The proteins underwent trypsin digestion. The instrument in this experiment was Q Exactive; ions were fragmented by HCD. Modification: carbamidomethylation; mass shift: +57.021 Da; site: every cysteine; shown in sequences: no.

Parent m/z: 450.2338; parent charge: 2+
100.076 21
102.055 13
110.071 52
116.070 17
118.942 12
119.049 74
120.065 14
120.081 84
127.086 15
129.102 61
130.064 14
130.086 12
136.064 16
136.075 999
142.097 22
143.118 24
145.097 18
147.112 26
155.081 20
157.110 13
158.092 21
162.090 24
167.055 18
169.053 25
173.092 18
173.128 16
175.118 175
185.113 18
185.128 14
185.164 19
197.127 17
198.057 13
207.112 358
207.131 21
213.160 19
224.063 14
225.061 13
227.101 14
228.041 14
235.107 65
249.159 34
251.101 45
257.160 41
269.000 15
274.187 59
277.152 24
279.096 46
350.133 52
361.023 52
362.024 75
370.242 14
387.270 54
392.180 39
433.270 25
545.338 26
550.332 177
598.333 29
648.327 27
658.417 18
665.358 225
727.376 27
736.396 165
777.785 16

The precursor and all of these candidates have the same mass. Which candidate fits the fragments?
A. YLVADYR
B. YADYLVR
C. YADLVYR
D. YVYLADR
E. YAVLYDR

B
Counting the matched b and y ions gives 3 for A, 8 for B, 6 for C, 2 for D and 4 for E.

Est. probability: 0.99
Annotation: 175.118 [y1] | 274.187 [y2] | 387.270 [y3] | 550.332 [y4] | 665.358 [y5] | 736.396 [y6] | 235.107 [b2] | 350.133 [b3] | 157.110 [y1-H2O] | 158.092 [y1-NH3] | 257.160 [y2-NH3] | 370.242 [y3-NH3] | 648.327 [y5-NH3] | 207.112 [a2] | 185.164 [internal LV-CO] | 213.160 [internal LV] | 249.159 [internal YL-CO] | 251.101 [internal DY-CO] | 277.152 [internal YL] | 279.096 [internal DY] | 392.180 [internal DYL] | 136.075 [imm. Y]